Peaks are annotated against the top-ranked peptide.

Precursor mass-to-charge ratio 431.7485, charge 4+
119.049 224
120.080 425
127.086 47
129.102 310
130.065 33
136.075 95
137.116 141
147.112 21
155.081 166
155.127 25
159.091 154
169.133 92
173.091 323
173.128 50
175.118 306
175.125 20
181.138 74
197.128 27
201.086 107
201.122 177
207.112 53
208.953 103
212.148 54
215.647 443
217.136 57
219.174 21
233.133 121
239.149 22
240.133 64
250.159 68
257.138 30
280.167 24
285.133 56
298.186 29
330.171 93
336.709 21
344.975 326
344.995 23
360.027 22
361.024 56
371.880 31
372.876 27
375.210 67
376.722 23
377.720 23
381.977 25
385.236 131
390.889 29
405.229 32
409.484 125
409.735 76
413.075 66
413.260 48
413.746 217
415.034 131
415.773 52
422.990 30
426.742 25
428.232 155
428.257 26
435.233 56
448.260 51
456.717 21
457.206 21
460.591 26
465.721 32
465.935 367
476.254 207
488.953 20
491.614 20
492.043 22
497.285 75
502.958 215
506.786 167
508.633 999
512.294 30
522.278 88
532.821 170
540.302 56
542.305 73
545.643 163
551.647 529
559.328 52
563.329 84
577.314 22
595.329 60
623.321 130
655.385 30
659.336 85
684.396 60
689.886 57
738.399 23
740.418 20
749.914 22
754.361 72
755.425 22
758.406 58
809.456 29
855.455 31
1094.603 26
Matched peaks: 175.118 y1, 215.647 y3^2, 559.328 y4, 280.167 y4^2, 336.709 y5^2, 385.236 y6^2, 413.746 y7^2, 506.786 y8^2, 563.329 y9^2, 465.935 y11^3, 508.633 y12^3, 551.647 y13^3, 201.086 b2, 413.260 y3-NH3, 542.305 y4-NH3, 655.385 y5-NH3, 376.722 y6-NH3^2, 809.456 y7-NH3, 405.229 y7-NH3^2, 689.886 y11-NH3^2, 173.091 a2, 127.086 int(GP-CO), 155.081 int(GP), 159.091 imm. W
Best hit: AEKNRLWGPLEVRR (confidence 99%)
Molecular formula: C76H126N26O20
Precursor error: +0.4 ppm
Share of listed intensity explained: 44%
Bonds covered: 11 of 13

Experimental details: Source organism: Homo sapiens. The study asks how the phosphatase POPX2 influences later stages of cancer metastasis, possibly through angiogenesis. The secretome of POPX2-knockdown and control MDA-MB-231 breast cancer cells was compared by SILAC quantitative proteomics, with three sample sets each split into fractions. Sample conditions: strain: MDA-MB-231; material: conditioned medium (secretome); method: SILAC, Q Exactive. The digest was prepared with trypsin. The experiment used HCD for fragmentation.